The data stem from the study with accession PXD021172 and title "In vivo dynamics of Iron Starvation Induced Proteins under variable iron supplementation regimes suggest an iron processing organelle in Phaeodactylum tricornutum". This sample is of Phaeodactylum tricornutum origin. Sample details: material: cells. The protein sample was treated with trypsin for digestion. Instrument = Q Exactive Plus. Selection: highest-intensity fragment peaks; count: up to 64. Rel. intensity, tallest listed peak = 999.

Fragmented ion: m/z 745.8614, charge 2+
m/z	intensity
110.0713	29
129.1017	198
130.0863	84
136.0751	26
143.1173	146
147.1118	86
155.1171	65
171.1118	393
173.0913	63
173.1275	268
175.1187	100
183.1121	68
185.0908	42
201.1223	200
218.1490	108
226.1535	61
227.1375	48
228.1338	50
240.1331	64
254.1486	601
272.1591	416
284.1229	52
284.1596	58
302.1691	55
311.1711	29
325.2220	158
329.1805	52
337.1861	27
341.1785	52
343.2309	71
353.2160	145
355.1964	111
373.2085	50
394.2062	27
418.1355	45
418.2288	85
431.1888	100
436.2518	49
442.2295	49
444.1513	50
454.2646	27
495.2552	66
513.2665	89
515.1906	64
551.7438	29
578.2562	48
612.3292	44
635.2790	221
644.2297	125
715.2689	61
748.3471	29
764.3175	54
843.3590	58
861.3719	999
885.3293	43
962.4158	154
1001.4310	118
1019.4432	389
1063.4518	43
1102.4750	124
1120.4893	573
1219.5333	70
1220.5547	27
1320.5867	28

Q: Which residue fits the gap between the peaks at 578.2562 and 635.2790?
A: It works out to 57.0228, which fits glycine (G) (residue mass 57.0215).

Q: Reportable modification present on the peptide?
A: Yes, it carries carbamidomethylation on C11.

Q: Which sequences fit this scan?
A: VATVTGTPEGC[+57.0215]AEAK
Confidence in the match: very strong, 99%
Other possibilities: nothing close

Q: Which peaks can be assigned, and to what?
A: 129.1017 [y1-H2O] | 130.0863 [y1-NH3] | 143.1173 [a2] | 147.1118 [y1] | 171.1118 [b2] | 173.0913 [int AT] | 201.1223 [y2-NH3] | 218.1490 [y2] | 254.1486 [b3-H2O] | 272.1591 [b3] | 284.1229 [int PEG] | 284.1596 [int TVT-H2O] | 302.1691 [int TVT] | 329.1805 [y3-H2O] | 353.2160 [b4-H2O] | 373.2085 [int ATVT] | 418.1355 [int EGC[+57.0215]A] | 418.2288 [y4] | 431.1888 [y8++] | 444.1513 [int PEGC[+57.0215]] | 454.2646 [b5-H2O] | 515.1906 [int PEGC[+57.0215]A] | 551.7438 [y11-H2O++] | 578.2562 [y5] | 612.3292 [b7-H2O] | 635.2790 [y6] | 644.2297 [int PEGC[+57.0215]AE] | 764.3175 [y7] | 843.3590 [y8-H2O] | 861.3719 [y8] | 962.4158 [y9] | 1001.4310 [y10-H2O] | 1019.4432 [y10] | 1102.4750 [y11-H2O] | 1120.4893 [y11] | 1320.5867 [y13]